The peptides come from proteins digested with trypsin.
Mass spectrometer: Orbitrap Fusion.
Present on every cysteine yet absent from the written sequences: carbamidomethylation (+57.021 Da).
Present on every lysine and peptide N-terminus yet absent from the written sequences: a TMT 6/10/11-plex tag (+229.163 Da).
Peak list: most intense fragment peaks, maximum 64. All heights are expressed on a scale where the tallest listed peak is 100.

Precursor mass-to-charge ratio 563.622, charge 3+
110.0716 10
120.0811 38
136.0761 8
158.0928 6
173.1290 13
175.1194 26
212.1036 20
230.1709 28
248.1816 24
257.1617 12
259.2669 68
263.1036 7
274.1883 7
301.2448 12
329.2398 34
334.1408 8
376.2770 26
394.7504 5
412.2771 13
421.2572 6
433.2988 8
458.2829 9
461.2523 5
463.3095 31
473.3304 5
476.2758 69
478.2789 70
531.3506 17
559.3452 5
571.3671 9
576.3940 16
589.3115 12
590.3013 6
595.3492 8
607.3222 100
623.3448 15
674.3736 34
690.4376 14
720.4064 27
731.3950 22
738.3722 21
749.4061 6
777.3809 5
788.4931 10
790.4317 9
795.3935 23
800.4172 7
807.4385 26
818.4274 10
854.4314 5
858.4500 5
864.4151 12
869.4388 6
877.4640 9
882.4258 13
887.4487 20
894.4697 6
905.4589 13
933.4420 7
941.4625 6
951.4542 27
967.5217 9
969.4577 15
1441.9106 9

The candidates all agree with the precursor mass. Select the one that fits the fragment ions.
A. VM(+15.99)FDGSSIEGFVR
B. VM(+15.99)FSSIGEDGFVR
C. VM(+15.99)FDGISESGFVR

A, VM(+15.99)FDGSSIEGFVR.

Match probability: 99%
Identified fragments:
m/z 120.08: Imm-F
m/z 158.09: y1-NH3
m/z 175.12: y1
m/z 230.17: cleaved tag
m/z 257.16: y2-NH3
m/z 263.10: int FD
m/z 274.19: y2
m/z 301.24: a1
m/z 329.24: b1
m/z 334.14: int EGF
m/z 412.28: b2-CH4SO
m/z 421.26: y3
m/z 461.25: y4-NH3
m/z 476.28: b2
m/z 478.28: y4
m/z 559.35: b3-CH4SO
m/z 589.31: y5-H2O
m/z 590.30: y5-NH3
m/z 595.35: a3
m/z 607.32: y5
m/z 623.34: b3
m/z 674.37: b4-CH4SO
m/z 720.41: y6
m/z 731.40: b5-CH4SO
m/z 738.37: b4
m/z 777.38: b5-H2O
m/z 795.39: b5
m/z 807.44: y7
m/z 818.43: b6-CH4SO
m/z 854.43: a6
m/z 864.42: b6-H2O
m/z 882.43: b6
m/z 894.47: y8
m/z 905.46: b7-CH4SO
m/z 941.46: a7
m/z 951.45: b7-H2O
m/z 969.46: b7